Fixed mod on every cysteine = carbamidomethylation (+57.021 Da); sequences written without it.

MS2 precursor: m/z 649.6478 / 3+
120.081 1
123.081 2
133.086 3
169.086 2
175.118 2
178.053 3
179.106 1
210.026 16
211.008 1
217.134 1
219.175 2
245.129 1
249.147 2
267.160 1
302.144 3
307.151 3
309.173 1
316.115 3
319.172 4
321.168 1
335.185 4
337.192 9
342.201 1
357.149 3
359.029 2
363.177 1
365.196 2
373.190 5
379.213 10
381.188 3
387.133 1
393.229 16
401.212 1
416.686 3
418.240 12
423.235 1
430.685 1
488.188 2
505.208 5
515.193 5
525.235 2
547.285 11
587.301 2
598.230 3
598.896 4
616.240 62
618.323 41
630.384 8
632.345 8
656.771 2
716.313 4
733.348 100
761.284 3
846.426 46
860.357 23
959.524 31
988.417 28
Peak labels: 175.118 (y1) | 319.172 (y3) | 418.240 (y4) | 547.285 (y5) | 618.323 (y6) | 733.348 (y7) | 846.426 (y8) | 959.524 (y9) | 488.188 (b4) | 616.240 (b5) | 860.357 (b7) | 988.417 (b8) | 302.144 (y3-NH3) | 401.212 (y4-NH3) | 716.313 (y7-NH3) | 598.230 (b5-H2O) | 217.134 (int(PF-CO)) | 245.129 (int(PF)) | 316.115 (int(DAE)) | 342.201 (int(LLD)) | 373.190 (int(QPF)) | 387.133 (int(PEC)) | 515.193 (int(PECQ)) | 120.081 (F immonium)
Leading candidate: TPECQPFQLLDAEVSGR
How sure: high
Other contenders: none
Modified residues: only the fixed ones
Elemental formula: C83H131N23O29S
Mass error: +0.6 ppm
Matched intensity: 76%
Cleavages seen: 11 of 16
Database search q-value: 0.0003
Taxon: Chlamydomonas reinhardtii
Precursor neutral mass: 1945.922 Da

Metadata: The sample was obtained from Chlamydomonas reinhardtii. Protein cleavage by trypsin. Instrument | Q Exactive HF.